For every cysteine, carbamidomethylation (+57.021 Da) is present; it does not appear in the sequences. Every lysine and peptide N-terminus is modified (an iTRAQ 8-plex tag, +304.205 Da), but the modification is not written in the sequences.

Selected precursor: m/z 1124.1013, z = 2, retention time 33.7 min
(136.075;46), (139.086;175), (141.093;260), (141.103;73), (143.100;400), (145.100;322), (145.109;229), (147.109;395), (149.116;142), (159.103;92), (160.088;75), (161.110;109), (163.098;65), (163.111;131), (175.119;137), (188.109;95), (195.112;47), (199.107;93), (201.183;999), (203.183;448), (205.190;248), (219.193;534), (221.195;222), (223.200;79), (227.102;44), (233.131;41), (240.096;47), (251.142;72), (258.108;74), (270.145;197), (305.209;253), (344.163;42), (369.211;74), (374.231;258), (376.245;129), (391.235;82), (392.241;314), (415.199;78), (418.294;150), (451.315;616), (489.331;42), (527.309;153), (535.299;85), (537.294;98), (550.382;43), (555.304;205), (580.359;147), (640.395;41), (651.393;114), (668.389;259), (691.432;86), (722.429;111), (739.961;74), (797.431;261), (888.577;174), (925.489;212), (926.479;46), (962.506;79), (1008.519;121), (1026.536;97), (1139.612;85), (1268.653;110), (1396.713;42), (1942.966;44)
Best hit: SYLEQTLEQEAAEK
Chance of being right: 99%
Elemental formula: C84[13C]14H159N23[15N]2O34
Precursor mass error: -0.5 ppm
Explained intensity: 32%
Cleavages seen: 13 of 13
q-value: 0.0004
From protein: Dynamin N-terminal domain-containing protein (MAE_23950, B0JH65)
Location: 736-749
Protein's organism: Microcystis aeruginosa
Order not shown by the fragments: none
Explained peaks:
451.315 → y1 +K
580.359 → y2 +E
651.393 → y3 +A
722.429 → y4 +A
392.241 → b1 +S
555.304 → b2 +Y
668.389 → b3 +L
797.431 → b4 +E
925.489 → b5 +Q
1026.536 → b6 +T
1139.612 → b7 +L
1268.653 → b8 +E
1396.713 → b9 +Q
962.506 → y6-NH3
537.294 → b2-H2O
1008.519 → b6-H2O
527.309 → a2
640.395 → a3
136.075 → imm Y
305.209 → intact tag

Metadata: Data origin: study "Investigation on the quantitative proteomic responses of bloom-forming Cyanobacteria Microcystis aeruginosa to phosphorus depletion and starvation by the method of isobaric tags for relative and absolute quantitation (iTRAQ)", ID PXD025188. Taxonomy: Microcystis aeruginosa. Experimental condition: strain: FACHB-905; material: cells; medium: BG-11 with varied phosphorus; time: 7 days; mixed conditions: phosphorus 5.4 mg/L (2 replicates), 0.054 mg/L (3 replicates), 0 mg/L (3 replicates); fraction: SCX fraction 5. Peptides were produced with trypsin as the protease. Acquisition: HCD on Q Exactive HF.